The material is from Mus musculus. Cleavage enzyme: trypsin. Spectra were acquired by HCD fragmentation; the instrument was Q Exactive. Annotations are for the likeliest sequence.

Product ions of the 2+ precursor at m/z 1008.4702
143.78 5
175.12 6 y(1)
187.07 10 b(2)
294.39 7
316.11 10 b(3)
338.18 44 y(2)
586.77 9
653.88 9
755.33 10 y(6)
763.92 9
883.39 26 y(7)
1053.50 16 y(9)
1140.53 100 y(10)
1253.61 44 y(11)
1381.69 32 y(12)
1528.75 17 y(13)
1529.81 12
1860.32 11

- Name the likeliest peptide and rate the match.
  GEEATFQISGLQSNTDYR
Match probability: 99%